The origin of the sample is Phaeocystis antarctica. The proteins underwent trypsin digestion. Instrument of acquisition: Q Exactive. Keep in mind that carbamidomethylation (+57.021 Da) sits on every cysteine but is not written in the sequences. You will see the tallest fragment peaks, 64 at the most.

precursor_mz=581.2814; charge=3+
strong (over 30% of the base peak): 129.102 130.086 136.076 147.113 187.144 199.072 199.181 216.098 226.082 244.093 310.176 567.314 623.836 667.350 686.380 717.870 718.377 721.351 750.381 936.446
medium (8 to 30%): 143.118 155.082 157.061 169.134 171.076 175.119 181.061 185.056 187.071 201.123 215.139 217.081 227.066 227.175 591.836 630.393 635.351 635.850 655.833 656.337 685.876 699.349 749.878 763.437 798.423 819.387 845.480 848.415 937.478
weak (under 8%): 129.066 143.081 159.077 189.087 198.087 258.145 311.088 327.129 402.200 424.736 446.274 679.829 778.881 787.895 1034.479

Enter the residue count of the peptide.
A total of 15 residues.

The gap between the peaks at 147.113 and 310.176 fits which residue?
Gap 163.063: tyrosine (Y), residue mass 163.063.

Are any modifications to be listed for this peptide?
Yes, namely oxidation on M6 and oxidation on M8.

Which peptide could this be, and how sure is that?
NETSPM(ox)RM(ox)PVSGIYK 99%

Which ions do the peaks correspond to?
147.11 y1, 310.18 y2, 567.31 y5, 763.44 y7, 655.83 y11^2, 699.35 y12^2, 749.88 y13^2, 244.09 b2, 129.10 y1-H2O, 130.09 y1-NH3, 623.84 y11-CH4SO^2, 667.35 y12-CH4SO^2, 717.87 y13-CH4SO^2, 226.08 b2-H2O, 227.07 b2-NH3, 327.13 b3-H2O, 216.10 a2, 258.15 internal-SGI, 136.08 immonium Y, 656.34 y11^2 isotope, 718.38 y13-CH4SO^2 isotope, 750.38 y13^2 isotope